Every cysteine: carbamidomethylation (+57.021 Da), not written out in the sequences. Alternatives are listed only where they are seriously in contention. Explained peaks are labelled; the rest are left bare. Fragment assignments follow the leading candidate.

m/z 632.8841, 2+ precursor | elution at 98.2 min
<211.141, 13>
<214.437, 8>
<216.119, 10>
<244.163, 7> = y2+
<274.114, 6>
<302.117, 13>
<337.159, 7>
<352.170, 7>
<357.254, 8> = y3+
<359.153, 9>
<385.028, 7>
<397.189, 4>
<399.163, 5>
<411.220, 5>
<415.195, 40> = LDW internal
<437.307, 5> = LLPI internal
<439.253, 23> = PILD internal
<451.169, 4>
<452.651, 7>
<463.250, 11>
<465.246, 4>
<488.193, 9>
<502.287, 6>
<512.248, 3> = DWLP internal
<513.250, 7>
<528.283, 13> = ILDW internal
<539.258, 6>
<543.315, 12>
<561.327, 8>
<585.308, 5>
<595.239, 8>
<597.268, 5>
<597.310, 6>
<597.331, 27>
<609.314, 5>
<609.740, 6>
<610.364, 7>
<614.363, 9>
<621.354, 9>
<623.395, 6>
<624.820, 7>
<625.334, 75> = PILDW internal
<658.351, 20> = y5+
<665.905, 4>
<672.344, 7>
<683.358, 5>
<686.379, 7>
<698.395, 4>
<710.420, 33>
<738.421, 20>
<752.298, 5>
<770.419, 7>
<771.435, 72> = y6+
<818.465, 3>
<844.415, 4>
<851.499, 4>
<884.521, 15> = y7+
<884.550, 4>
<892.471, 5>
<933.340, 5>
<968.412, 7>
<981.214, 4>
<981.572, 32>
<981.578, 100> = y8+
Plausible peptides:
1) GLLPILDWLPK (0.98)
Modifications: none | Molecular formula: C63H101N13O14 | Calculated mass: 1263.7591 Da | Explained intensity: 47% | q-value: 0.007 | Precursor neutral mass: 1263.754 Da | Order not fixed by the main ion series: G1-L3, D7-W8, P10-K11

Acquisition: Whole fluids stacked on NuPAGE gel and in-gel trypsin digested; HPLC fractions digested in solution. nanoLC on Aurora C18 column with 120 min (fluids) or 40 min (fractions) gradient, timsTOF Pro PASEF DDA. For digestion, trypsin was used. Mass spectrometer: timsTOF Pro.